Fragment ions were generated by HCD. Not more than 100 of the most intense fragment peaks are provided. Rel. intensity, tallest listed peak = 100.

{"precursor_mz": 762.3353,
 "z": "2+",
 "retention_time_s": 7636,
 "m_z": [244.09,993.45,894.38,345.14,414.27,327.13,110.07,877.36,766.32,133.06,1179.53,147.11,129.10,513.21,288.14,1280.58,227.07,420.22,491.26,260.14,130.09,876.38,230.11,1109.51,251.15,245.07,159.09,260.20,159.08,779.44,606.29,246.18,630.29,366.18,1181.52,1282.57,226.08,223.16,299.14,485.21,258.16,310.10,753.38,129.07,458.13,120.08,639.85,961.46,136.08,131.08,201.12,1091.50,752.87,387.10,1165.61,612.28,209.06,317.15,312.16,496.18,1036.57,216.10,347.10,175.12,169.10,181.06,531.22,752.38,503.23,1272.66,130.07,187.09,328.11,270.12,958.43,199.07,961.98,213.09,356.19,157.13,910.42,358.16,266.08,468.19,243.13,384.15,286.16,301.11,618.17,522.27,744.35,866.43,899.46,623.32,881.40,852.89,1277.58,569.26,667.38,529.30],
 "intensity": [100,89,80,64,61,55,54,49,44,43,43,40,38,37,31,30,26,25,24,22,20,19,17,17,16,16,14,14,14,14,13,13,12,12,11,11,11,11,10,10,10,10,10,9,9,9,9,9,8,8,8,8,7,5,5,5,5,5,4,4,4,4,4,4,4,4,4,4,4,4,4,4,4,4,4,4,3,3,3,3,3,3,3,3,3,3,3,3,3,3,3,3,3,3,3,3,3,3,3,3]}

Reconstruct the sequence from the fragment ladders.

A neutral mass of 1522.656 Da follows from the precursor at m/z 762.3353 with charge 2+.

y ladder (C-terminus first), start = water + proton (19.018):
y1 147.11: +128.09 = K
y2 260.20: +113.09 = L/I
y3 420.22: +160.02 = C(+57.02)
y4 491.26: +71.04 = A
y5 606.29: +115.03 = D
y6 766.32: +160.03 = C(+57.02)
y7 894.38: +128.06 = Q
y8 993.45: +99.07 = V
y9 1179.53: +186.08 = W
y10 1280.58: +101.05 = T
Gap between the last y ion and the whole peptide (MH+): 243.08 = a gap that may be D + Q, or E + N, or G + W (this step gives no order)

b ions read from the N-terminal end; the starting point is a proton (1.007):
b2 244.09: +243.08 = a gap that may be D + Q, or E + N, or G + W (this step gives no order)
b3 345.14: +101.05 = T
b4 531.22: +186.08 = W
b5 630.29: +99.07 = V

Partial sequence: [243.08]TWVQC(cam)DAC(cam)LK. Any L could be I.

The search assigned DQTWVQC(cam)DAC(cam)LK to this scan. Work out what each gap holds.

- DQ: calculated 243.086, observed 243.08
The peptide's calculated mass is 1522.654 Da.

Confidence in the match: 0.99
Annotation: [(244.09, "b2"), (993.45, "y8"), (894.38, "y7"), (345.14, "b3"), (327.13, "b3-18"), (877.36, "y7-17"), (766.32, "y6"), (1179.53, "y9"), (147.11, "y1"), (129.10, "y1-18"), (513.21, "b4-18"), (288.14, "TW internal"), (1280.58, "y10"), (227.07, "b2-17"), (420.22, "y3"), (491.26, "y4"), (260.14, "TW-28 internal"), (130.09, "y1-17"), (230.11, "QT internal"), (159.09, "immonium W"), (260.20, "y2"), (606.29, "y5"), (630.29, "b5"), (226.08, "b2-18"), (258.16, "WV-28 internal"), (612.28, "b5-18"), (317.15, "a3"), (216.10, "a2"), (347.10, "C(cam)DA internal"), (531.22, "b4"), (503.23, "a4"), (328.11, "b3-17"), (270.12, "TW-18 internal"), (286.16, "WV internal")]
Another precursor seems to contribute: EDLETGVHLDPAVK [z=2] - b2 245.07, y2 246.18, b3 358.16, y4 414.27, y5 529.30, y7 779.44, b8 881.40, y10 1036.57, b10 1109.51